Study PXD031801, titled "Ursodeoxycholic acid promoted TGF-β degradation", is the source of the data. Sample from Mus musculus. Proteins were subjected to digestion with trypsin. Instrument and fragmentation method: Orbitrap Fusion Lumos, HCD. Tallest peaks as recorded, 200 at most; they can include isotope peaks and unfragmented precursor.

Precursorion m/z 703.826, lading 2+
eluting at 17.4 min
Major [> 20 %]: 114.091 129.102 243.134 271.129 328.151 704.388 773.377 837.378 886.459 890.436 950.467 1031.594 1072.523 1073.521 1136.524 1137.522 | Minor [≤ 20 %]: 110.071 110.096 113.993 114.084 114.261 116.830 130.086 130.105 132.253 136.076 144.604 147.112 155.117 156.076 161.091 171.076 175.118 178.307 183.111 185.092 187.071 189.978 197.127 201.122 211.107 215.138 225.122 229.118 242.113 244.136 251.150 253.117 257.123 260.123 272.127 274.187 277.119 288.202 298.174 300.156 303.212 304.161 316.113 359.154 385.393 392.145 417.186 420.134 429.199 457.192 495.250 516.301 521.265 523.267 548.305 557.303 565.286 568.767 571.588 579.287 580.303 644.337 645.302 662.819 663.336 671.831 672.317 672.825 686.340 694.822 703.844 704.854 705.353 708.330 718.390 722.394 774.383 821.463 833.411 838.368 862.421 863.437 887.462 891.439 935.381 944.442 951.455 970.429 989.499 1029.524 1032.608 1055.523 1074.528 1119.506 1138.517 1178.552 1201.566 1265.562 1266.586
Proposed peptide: [+42.0106]-VEGELEEM[+15.9949]ERK [fairly high]
Mods: acetylation on the N-terminus and oxidation on M8 | Formula: C57H95N15O24S | Calculated mass: 1405.6395 Da | Share of listed intensity explained: 47% | Backbone bonds with an ion: 9 of 10 | Protein match: Myosin-10 (Myh10, Q61879) | Stretches of unproven order: M8-E9
Ions assigned: 147.112 y1, 303.212 y2, 579.287 y4, 708.330 y5, 837.378 y6, 950.467 y7, 1136.524 y9, 568.767 y9^2+, 1265.562 y10, 271.129 b2, 328.151 b3, 457.192 b4, 129.102 y1-H2O, 130.086 y1-NH3, 644.337 y5-CH4SO, 773.377 y6-CH4SO, 886.459 y7-CH4SO, 1072.523 y9-CH4SO, 1119.506 y9-NH3, 1201.566 y10-CH4SO, 253.117 b2-H2O, 114.091 a1, 243.134 a2, 300.156 a3, 429.199 a4, 671.831 precursor-CH4SO^2+, 694.822 precursor-H2O^2+, 316.113 internal EGE, 130.105 y1-H2O isotope, 244.136 a2 isotope, 774.383 y6-CH4SO isotope, 887.462 y7-CH4SO isotope, 1073.521 y9-CH4SO isotope, 1074.528 y9-CH4SO 2nd isotope, 1137.522 y9 isotope, 1138.517 y9 2nd isotope